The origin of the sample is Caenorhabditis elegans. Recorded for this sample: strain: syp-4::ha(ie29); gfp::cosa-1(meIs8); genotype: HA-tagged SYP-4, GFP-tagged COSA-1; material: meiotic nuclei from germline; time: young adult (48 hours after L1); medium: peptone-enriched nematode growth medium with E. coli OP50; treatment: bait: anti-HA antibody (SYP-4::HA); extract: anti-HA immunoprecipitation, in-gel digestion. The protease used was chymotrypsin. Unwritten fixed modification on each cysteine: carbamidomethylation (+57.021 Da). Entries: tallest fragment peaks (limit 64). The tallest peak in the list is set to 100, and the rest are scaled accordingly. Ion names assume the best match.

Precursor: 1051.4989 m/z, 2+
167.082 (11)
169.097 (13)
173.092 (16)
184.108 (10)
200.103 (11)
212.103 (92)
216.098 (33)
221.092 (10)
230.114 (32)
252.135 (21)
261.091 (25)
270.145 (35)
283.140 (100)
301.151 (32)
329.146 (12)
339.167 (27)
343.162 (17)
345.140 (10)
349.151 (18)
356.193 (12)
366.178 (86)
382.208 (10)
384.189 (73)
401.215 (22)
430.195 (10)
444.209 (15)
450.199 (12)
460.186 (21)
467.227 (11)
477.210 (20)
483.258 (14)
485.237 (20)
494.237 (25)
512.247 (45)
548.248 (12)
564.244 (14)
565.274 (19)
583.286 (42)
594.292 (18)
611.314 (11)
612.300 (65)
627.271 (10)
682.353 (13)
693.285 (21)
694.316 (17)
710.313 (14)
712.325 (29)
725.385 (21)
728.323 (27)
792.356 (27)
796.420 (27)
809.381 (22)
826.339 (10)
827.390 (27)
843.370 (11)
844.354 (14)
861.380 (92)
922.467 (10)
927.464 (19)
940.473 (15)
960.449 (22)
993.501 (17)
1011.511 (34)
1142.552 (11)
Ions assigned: [(861.380, "y8"), (960.449, "y9 +V"), (216.098, "b2 +TN"), (384.189, "b4 +PA"), (485.237, "b5 +T"), (728.323, "b7 +NE"), (827.390, "b8 +V"), (940.473, "b9 +I"), (1011.511, "b10 +A"), (1142.552, "b11 +M"), (261.091, "y2-18"), (460.186, "y4-18"), (843.370, "y8-18"), (844.354, "y8-17"), (366.178, "b4-18"), (467.227, "b5-18"), (710.313, "b7-18"), (809.381, "b8-18"), (922.467, "b9-18"), (993.501, "b10-18"), (356.193, "a4"), (252.135, "internal PAT-18"), (270.145, "internal PAT"), (283.140, "internal NPA"), (301.151, "internal ATQ"), (329.146, "internal QAE"), (343.162, "internal NEV"), (345.140, "internal TNE"), (382.208, "internal VPNA"), (430.195, "internal TQAE"), (444.209, "internal TNEV"), (512.247, "internal PNATQ"), (583.286, "internal PNATQA"), (612.300, "internal PATNEV")]
Shortlist:
1. TNPATNEVIAMVPNATQAEM - 0.90
Monoisotopic mass: 2100.9820 Da; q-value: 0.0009; Taxon: Caenorhabditis elegans; Peptide ends: one end was not made by the enzyme; Residues the ladder does not order: T1-N2, P3-A4, N6-E7, P13-M20